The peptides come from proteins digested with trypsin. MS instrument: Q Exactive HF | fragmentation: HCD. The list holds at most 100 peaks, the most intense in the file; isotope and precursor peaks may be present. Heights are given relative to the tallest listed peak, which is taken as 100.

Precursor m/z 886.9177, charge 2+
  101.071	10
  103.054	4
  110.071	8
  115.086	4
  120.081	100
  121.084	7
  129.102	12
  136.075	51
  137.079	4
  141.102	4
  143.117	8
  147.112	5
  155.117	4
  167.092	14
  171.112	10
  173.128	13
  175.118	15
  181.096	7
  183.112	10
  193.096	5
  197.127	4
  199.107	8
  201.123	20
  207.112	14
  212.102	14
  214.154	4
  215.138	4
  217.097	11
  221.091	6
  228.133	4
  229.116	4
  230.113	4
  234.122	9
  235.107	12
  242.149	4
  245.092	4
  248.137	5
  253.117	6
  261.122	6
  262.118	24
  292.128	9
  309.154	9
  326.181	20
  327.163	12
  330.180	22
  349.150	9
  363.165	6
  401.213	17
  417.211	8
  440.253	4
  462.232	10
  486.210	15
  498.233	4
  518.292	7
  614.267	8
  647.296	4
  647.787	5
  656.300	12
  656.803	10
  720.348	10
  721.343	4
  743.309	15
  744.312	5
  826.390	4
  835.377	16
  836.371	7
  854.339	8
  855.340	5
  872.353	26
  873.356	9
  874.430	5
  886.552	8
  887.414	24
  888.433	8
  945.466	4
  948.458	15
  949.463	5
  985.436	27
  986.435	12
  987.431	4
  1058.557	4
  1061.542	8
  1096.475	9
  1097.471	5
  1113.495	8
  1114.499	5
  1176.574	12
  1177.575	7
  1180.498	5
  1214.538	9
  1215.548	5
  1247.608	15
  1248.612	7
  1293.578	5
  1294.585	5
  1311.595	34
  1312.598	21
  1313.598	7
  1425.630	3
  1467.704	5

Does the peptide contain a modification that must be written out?
No.

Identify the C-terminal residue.
R (arginine).

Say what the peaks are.
y1: 175.118
y4: 518.292
y6: 720.348
y7: 835.377
y8: 948.458
y9: 1061.542
y10: 1176.574
y11: 1247.608
y13: 1467.704
b4: 363.165
a2: 115.086
imm. Y: 136.075
imm. Y M+1: 137.079
y8 M+1: 949.463
y10 M+1: 1177.575
y11 M+1: 1248.612

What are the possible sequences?
* AAYGYADLIDSDETLR - almost certain, 99%

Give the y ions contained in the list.
y1, y4, y6, y7, y8, y9, y10, y11 and y13.

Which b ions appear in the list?
b4.

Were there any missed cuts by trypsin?
No, none.